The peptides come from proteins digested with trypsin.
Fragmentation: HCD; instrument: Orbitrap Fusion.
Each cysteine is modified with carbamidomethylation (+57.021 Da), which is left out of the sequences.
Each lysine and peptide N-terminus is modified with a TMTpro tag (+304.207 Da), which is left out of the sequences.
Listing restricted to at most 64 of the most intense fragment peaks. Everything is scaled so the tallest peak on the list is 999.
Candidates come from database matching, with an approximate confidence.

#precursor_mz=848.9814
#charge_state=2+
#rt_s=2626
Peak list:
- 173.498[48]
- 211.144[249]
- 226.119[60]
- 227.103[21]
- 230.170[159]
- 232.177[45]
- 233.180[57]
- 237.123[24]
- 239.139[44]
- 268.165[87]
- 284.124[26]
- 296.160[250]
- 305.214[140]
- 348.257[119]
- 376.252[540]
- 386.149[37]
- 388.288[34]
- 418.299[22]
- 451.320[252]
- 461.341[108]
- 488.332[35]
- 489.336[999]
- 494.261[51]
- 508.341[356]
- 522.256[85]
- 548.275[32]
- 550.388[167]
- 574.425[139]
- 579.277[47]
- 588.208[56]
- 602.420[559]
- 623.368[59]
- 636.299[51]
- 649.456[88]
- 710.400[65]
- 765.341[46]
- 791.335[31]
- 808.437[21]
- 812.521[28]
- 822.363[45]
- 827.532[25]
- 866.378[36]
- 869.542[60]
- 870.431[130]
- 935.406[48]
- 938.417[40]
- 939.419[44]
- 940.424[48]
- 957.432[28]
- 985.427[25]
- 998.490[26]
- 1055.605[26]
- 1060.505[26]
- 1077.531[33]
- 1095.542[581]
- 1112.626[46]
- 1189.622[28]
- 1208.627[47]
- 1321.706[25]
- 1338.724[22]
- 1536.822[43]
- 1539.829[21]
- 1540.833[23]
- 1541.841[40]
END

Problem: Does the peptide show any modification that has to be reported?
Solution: No, there is none to report.

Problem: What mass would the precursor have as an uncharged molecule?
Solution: 1695.948 Da = 2 × (m/z − 1.00728).

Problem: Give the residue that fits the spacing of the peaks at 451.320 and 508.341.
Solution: Measured gap 57.021 versus residue mass 57.021: a match to glycine (G).

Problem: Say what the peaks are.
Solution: 211.144 is int(IP); 226.119 is int(PQ); 305.214 is intact tag; 348.257 is a1; 376.252 is b1; 386.149 is int(PQC); 451.320 is y1; 461.341 is a2; 489.336 is b2; 508.341 is y2; 548.275 is y7++; 574.425 is a3; 588.208 is int(PQCSD); 602.420 is b3; 623.368 is y3; 710.400 is y4; 827.532 is b5; 870.431 is y5; 998.490 is y6; 1077.531 is y7-H2O; 1095.542 is y7; 1189.622 is b8; 1208.627 is y8; 1321.706 is y9

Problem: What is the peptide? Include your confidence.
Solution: ALIPQCSDGK
ID confidence: confident

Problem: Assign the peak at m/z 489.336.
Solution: mz=489.336; ion=b2; description=the first 2 residues (AL), charge 1+

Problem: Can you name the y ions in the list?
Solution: y1, y2, y3, y4, y5, y6, y7, y8 and y9.